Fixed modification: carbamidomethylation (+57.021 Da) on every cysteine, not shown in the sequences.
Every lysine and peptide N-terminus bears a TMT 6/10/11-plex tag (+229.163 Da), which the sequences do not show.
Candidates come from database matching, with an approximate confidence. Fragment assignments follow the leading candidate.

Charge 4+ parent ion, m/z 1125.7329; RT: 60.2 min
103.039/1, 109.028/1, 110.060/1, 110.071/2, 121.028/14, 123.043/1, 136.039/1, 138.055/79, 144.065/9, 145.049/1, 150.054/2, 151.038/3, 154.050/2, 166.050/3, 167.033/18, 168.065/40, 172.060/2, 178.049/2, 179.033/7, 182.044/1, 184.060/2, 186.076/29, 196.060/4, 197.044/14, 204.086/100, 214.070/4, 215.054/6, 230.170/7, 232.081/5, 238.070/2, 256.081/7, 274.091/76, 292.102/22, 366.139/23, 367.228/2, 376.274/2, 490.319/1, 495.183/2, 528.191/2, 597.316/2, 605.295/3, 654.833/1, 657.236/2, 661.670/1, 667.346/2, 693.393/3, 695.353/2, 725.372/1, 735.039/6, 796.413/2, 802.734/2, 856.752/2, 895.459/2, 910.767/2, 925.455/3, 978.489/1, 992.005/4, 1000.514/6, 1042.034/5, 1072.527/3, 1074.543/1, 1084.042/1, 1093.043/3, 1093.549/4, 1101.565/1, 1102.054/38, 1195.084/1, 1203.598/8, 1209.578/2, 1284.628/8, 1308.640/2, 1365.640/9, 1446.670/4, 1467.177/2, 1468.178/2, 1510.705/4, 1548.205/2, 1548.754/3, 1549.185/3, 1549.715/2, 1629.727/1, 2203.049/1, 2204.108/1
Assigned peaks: 110.071 is Imm-H, 138.055 is ox HexNAc fragment, 144.065 is ox HexNAc fragment, 168.065 is ox HexNAc-2H2O, 186.076 is ox HexNAc-H2O, 204.086 is ox HexNAc, 230.170 is whole tag, 366.139 is ox HexHexNAc, 367.228 is b1, 376.274 is y1, 490.319 is y2, 528.191 is ox Hex2HexNAc, 597.316 is b3, 605.295 is b8^2, 654.833 is b9^2, 667.346 is Y0^3, 725.372 is b4, 735.039 is Y1^3, 796.413 is b5, 802.734 is Y2^3, 856.752 is Y3^3, 910.767 is Y4^3, 925.455 is b6, 1000.514 is Y0^2, 1072.527 is b7, 1102.054 is Y1^2, 1203.598 is Y2^2, 1209.578 is b8, 1284.628 is Y3^2, 1308.640 is b9, 1365.640 is Y4^2, 1446.670 is Y5^2, 1510.705 is b11
Proposed peptide: HTEQAEFHVSDNK with an N-glycan of about 2499 Da, composition not settled, taking the precursor as the M+1 isotope peak (fairly high)
Neutral mass: 4498.902 Da

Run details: This sample is of Bos taurus origin. Protease: trypsin. The instrument in this experiment was Q Exactive.